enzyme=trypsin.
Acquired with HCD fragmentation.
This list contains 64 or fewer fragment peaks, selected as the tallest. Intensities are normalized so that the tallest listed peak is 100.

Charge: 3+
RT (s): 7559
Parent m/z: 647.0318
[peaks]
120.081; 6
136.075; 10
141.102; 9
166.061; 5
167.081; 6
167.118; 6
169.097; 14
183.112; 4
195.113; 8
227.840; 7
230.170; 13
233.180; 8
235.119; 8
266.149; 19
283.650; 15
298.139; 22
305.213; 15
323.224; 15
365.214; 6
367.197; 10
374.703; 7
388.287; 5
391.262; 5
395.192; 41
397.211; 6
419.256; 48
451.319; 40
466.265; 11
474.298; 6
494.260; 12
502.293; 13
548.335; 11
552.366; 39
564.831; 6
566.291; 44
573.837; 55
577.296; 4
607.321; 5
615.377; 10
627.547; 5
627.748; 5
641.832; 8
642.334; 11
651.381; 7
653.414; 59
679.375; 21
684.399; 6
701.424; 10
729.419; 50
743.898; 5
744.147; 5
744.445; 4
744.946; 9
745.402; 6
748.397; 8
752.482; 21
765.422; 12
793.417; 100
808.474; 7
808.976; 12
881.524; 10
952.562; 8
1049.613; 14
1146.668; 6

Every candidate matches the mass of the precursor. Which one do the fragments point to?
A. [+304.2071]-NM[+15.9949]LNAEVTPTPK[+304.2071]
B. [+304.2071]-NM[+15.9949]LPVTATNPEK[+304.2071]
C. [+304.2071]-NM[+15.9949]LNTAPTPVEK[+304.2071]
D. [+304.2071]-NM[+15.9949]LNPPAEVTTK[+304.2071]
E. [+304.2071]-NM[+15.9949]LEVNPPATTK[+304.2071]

The answer is D.

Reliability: confident, 99%
What each peak is: {"b_4": 793.417, "y_3": 653.414, "y_8++": 573.837, "b_4-CH4SO": 729.419, "b_1": 419.256, "b_2": 566.291, "int PPAE": 395.192, "y_1": 451.319, "y_2": 552.366, "int PAE": 298.139, "b_3": 679.375, "y_4": 752.482, "int PPA": 266.149, "intact tag": 305.213, "int PA": 169.097, "y_7": 1049.613, "b_2-CH4SO": 502.293, "a_4": 765.422, "int PPAEV": 494.260, "y_5": 881.524, "b_3-CH4SO": 615.377, "int PA-CO": 141.102, "int PP": 195.113, "y_6": 952.562, "a_3": 651.381, "y_8": 1146.668, "int PP-CO": 167.118, "y_8-H2O++": 564.831, "a_1": 391.262}